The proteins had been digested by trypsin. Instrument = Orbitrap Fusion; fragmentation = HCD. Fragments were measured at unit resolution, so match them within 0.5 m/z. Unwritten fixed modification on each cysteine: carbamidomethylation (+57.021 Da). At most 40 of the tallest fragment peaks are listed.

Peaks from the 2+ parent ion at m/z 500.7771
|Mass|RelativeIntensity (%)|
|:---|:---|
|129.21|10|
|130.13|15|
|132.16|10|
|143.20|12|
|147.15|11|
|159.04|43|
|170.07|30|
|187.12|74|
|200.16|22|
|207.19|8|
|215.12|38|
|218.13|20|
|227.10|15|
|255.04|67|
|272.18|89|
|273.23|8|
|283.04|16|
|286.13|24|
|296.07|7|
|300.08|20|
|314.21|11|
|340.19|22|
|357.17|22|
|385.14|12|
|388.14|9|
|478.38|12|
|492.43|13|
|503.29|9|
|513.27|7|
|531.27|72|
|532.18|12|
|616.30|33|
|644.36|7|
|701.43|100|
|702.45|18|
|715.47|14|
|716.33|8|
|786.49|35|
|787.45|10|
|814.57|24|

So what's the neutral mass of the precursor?
Using (m/z − 1.00728) × 2, the mass is 999.540 Da.

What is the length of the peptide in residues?
9 residues in total.

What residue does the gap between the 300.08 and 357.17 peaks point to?
Observed 57.09, residue mass 57.02, matched to glycine (G).

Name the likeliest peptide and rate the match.
1. WLGLPSEAK, probability 99%

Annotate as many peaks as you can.
  701.43 y7
  272.18 a2
  531.27 y5
  814.57 y8
  340.19 b3-NH3
  357.17 b3
  200.16 y2-H2O
  218.13 y2
  300.08 b2
  702.45 y7 13C
  130.13 y1-NH3
  532.18 y5 13C
  147.15 y1
  644.36 y6
  513.27 y5-H2O

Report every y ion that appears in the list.
y1, y2, y5, y6, y7 and y8.